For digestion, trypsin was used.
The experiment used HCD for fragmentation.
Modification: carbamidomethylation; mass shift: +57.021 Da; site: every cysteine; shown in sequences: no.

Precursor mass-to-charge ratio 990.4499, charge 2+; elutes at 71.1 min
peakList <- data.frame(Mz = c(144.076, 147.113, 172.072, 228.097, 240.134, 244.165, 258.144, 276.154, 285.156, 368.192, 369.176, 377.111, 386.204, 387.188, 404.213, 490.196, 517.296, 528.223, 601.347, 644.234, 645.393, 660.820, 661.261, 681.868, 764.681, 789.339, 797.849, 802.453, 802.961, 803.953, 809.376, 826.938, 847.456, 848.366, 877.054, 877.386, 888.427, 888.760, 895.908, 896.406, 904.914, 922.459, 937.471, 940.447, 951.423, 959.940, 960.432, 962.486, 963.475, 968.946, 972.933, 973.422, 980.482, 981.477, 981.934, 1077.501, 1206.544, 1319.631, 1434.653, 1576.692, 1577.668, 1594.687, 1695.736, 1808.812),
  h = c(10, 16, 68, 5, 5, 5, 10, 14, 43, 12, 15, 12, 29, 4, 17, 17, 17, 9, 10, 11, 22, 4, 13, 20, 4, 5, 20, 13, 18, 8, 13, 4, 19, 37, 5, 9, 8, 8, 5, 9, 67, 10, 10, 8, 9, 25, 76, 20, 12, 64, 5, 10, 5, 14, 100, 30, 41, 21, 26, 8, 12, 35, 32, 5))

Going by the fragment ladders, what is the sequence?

The neutral mass of the precursor (m/z 990.4499, 2+) is 1978.885 Da.

y ladder, starting at 19.018 for water plus a proton, read from the C-terminus:
y1 147.113: +128.095 = K
y2 276.154: +129.041 = E
y3 404.213: +128.059 = Q
y4 517.296: +113.083 = L/I
y5 645.393: +128.097 = K
y7 847.456: +202.063 = a gap consistent with A + M, or D + S
y8 962.486: +115.030 = D
y9 1077.501: +115.015 = D
y10 1206.544: +129.043 = E
y11 1319.631: +113.087 = L/I
y12 1434.653: +115.022 = D
y13 1594.687: +160.034 = C(+57.02)
y14 1695.736: +101.049 = T
y15 1808.812: +113.076 = L/I
Taking the last y ion from MH+ leaves 171.08 = a gap consistent with G + N

b ions read from the N-terminal end; the starting point is a proton (1.007):
b? 172.072: +171.065 = a gap consistent with G + N
b? 285.156: +113.084 = L/I
b? 386.204: +101.048 = T
b? 661.261: +275.057 = a gap consistent with C(+57.02) + D
b? 1576.692: +915.431 = a gap, not read here
Interval from the last b ion to the full peptide (MH+ less H2O): 385.19 = a gap, not read here

The steps fix {171.065}LTCDLEDD{202.063}KLQEK, where a mass stands for residues that they leave open. L is written for L/I.

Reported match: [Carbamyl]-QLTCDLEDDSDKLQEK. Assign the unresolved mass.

171.065 = [Carbamyl]-Q (calculated 171.064)
202.063 = SD (calculated 202.059)
Calculated mass 1978.879 Da; observed 1978.885 Da.

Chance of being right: 99%
Peak annotations: 144.076 (a1); 147.113 (y1); 172.072 (b1); 258.144 (y2-H2O); 276.154 (y2); 285.156 (b2); 368.192 (b3-H2O); 369.176 (b3-NH3); 377.111 (int. TCD); 386.204 (b3); 387.188 (y3-NH3); 404.213 (y3); 490.196 (int. LTCD); 517.296 (y4); 528.223 (b4-H2O); 644.234 (b5-NH3); 645.393 (y5); 661.261 (b5); 789.339 (y13-NH3++); 797.849 (y13++); 847.456 (y7); 848.366 (y14++); 895.908 (y15-H2O++); 896.406 (y15-NH3++); 904.914 (y15++); 962.486 (y8); 981.934 (parent-NH3++); 1077.501 (y9); 1206.544 (y10); 1319.631 (y11); 1434.653 (y12); 1576.692 (b13); 1577.668 (y13-NH3); 1594.687 (y13); 1695.736 (y14); 1808.812 (y15)